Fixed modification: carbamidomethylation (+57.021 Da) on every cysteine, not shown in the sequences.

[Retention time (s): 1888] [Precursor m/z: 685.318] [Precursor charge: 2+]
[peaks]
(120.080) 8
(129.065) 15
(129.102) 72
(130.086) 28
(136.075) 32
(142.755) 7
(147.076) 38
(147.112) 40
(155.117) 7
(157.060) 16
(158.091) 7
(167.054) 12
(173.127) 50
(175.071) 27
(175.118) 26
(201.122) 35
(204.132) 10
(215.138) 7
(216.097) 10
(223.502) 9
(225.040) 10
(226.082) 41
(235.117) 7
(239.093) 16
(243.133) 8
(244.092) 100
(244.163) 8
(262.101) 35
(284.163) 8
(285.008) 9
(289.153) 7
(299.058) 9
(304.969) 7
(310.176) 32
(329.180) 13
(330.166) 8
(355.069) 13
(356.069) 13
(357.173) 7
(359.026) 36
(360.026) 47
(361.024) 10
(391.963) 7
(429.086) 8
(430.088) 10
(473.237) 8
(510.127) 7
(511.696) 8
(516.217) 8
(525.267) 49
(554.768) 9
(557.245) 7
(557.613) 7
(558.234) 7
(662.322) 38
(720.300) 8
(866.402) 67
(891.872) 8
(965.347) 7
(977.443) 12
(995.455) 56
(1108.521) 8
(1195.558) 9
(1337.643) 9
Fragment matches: [(147.112, "y1"), (310.176, "y2"), (525.267, "y4"), (662.322, "y5"), (866.402, "y7"), (995.455, "y8"), (1108.521, "y9"), (554.768, "y9++"), (1195.558, "y10"), (175.071, "b2"), (262.101, "b3"), (129.102, "y1-H2O"), (130.086, "y1-NH3"), (977.443, "y8-H2O"), (157.060, "b2-H2O"), (244.092, "b3-H2O"), (357.173, "b4-H2O"), (147.076, "a2"), (173.127, "int. SL-CO"), (201.122, "int. SL"), (215.138, "int. LE-CO"), (216.097, "int. SQ"), (243.133, "int. LE"), (330.166, "int. SLE"), (516.217, "int. HSQY"), (120.080, "immonium F"), (136.075, "immonium Y")]
Hits:
#1 SSSLEGFHSQYK: high
Chemical formula: C60H88N16O21 | Calculated monoisotopic mass: 1368.6310 Da | From protein: GRB2-associated-binding protein 1 (Gab1, Q9QYY0) | Protein positions: 418-429 | Measured neutral mass: 1368.621 Da | Residues whose order the peaks leave open: G6-F7, S9-Q10

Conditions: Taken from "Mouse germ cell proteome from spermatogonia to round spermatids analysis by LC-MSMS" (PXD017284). The sample was taken from Mus musculus. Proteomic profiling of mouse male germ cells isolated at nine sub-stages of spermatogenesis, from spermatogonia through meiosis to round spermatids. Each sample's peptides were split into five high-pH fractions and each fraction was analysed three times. Conditions of this sample: material: male germ cells; fraction: fraction 2. Digestion: trypsin. Acquisition details: instrument Q Exactive HF, fragmentation HCD.